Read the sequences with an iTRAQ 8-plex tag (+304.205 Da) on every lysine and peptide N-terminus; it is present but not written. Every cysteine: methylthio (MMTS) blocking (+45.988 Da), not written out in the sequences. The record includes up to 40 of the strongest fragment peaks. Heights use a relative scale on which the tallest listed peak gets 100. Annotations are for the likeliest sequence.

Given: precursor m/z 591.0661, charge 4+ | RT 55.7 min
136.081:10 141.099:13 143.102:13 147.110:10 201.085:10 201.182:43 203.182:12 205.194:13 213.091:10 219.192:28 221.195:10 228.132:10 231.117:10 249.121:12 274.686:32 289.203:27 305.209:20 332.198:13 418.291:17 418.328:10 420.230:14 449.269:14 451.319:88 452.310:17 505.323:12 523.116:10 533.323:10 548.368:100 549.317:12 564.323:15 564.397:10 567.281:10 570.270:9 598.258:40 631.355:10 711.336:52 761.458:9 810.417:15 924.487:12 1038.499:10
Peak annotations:
* 548.368 = y2
* 451.319 = y1
* 711.336 = b4
* 598.258 = b3
* 274.686 = y2++
* 305.209 = intact tag
* 810.417 = b5
* 449.269 = b2
* 332.198 = y3++
* 249.121 = int. FT
* 1038.499 = b7
* 201.085 = int. AE
* 228.132 = int. NL
* 570.270 = a3
Assignment: SGCIVNNLAEFTVDPK [99%]
Mods: only the fixed ones
Formula: C89[13C]14H169N25[15N]2O31S2
Calculated monoisotopic mass: 2360.2330 Da
Error: +1.0 ppm
Matched intensity: 54%
Cleavages seen: 8 of 15
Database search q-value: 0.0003
Protein: Filamin-B (FLNB, O75369)
Protein positions: 658-673
Neutral mass: 2360.235 Da
Order not shown by the fragments: S1-G2, L8-V13

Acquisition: Species: Homo sapiens. Sample conditions: strain: Calu-3; material: cells. Protein cleavage by trypsin. Instrument | TripleTOF 5600.